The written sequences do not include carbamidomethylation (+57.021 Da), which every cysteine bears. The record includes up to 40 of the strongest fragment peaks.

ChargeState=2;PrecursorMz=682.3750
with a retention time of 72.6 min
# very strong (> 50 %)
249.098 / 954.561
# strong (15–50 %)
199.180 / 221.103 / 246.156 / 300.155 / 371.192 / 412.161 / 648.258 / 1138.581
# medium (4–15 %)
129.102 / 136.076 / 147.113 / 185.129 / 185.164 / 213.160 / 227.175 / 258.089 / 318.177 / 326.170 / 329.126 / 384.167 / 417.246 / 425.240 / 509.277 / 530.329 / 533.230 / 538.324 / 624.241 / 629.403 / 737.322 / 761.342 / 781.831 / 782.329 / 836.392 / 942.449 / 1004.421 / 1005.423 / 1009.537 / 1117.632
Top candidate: LLEGSEIIAQYK
Certainty: fairly confident
Chemical formula: C62H102N14O20
Calculated monoisotopic mass: 1362.7395 Da
Error: -3.0 ppm
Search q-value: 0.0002
From protein: Histidine ammonia-lyase (hutH, A0A6N2RBR9)
Residues: 262-273
Taxon: Bacteroides intestinalis
Matched peaks: 147.113 = y1, 509.277 = y4, 227.175 = b2, 129.102 = y1-H2O, 199.180 = a2, 136.076 = Y immonium

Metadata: Proteolytic enzyme: trypsin. Data were collected with HCD fragmentation on Orbitrap Exploris 480.